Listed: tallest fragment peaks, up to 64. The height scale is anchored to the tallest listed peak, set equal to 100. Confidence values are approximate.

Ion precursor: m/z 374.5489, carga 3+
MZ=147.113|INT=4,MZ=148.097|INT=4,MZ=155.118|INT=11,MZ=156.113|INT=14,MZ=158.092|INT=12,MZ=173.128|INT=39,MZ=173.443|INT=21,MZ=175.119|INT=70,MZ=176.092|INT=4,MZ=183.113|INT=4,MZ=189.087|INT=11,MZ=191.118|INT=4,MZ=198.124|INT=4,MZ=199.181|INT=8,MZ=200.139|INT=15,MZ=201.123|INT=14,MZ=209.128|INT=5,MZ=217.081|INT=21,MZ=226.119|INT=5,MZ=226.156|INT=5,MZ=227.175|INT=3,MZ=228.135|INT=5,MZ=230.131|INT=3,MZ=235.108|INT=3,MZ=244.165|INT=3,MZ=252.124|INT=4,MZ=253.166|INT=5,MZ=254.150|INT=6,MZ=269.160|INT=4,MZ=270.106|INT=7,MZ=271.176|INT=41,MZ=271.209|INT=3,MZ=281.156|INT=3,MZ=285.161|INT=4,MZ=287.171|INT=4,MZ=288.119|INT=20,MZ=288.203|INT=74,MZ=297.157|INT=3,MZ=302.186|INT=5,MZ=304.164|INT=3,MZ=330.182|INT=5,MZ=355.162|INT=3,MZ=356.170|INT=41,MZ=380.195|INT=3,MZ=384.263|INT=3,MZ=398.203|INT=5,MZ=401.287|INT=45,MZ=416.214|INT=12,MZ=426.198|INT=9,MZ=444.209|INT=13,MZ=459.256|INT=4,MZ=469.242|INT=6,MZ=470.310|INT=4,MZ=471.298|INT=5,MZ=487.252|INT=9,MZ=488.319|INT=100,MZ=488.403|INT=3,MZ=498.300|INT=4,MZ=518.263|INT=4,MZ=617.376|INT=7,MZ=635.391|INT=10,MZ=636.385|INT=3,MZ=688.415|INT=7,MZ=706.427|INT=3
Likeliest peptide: AKSEAFSIIR
How sure: very high
Other contenders: none found
Mods: none
Chemical formula: C50H84N14O15
Error: +0.7 ppm
Backbone bonds with an ion: 8 of 9
Precursor neutral mass: 1120.625 Da
Stretches of unproven order: A1-K2
What each peak is: 175.119 = y1 +R, 288.203 = y2 +I, 401.287 = y3 +I, 488.319 = y4 +S, 635.391 = y5 +F, 706.427 = y6 +A, 200.139 = b2 +AK, 287.171 = b3 +S, 416.214 = b4 +E, 487.252 = b5 +A, 158.092 = y1-NH3, 271.176 = y2-NH3, 384.263 = y3-NH3, 470.310 = y4-H2O, 617.376 = y5-H2O, 688.415 = y6-H2O, 183.113 = b2-NH3, 269.160 = b3-H2O, 398.203 = b4-H2O, 469.242 = b5-H2O, 459.256 = a5, 173.128 = internal SI-CO, 189.087 = internal SE-CO, 199.181 = internal II-CO, 201.123 = internal SI, 217.081 = internal SE, 227.175 = internal II, 235.108 = internal FS, 270.106 = internal SEA-H2O, 288.119 = internal SEA

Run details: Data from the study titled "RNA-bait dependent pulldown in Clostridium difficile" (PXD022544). Origin (species): Clostridioides difficile 630. Sample details: strain: 630; material: cell lysate; extract: RNA-bait pull-down eluate (streptavidin beads). The enzyme used for digestion was trypsin. The fragmentation method was HCD, and the measurements were made on Orbitrap Fusion.